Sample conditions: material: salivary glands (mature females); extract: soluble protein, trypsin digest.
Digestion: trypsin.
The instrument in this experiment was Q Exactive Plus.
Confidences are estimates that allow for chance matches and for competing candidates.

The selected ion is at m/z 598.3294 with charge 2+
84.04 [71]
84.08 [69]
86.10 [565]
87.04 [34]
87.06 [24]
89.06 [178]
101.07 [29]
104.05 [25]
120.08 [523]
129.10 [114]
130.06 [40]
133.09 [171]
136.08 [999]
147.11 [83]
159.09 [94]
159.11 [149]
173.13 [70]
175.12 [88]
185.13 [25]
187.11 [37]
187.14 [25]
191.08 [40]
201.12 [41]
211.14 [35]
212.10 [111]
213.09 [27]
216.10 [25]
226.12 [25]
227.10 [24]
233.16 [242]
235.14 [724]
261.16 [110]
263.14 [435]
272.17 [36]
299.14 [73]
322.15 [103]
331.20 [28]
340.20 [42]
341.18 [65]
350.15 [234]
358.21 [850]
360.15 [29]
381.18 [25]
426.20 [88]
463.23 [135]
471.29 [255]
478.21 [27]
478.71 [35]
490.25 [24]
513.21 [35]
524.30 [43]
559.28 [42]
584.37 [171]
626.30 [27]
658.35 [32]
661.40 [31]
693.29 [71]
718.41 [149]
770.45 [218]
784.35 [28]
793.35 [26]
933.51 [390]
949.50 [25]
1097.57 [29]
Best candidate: VYYWLLPNK (confident)
Modified residues: none
Calculated monoisotopic mass: 1194.6437 Da
Explained intensity: 69%
Neutral mass: 1194.644 Da
Order not shown by the fragments: V1-Y2
Assigned peaks:
136.08	immonium Y
358.21	y3
235.14	a2
86.10	immonium L/I
263.14	b2
933.51	y7
471.29	y4
350.15	internal-YW
770.45	y6
584.37	y5
463.23	internal-YWL
129.10	y1-H2O
212.10	internal-PN
261.16	y2
322.15	internal-YW-CO
159.09	immonium W
426.20	b3
147.11	y1
84.08	immonium K-NH3
341.18	y3-NH3
340.20	y3-H2O
513.21	internal-YYW
211.14	internal-LP
87.06	immonium N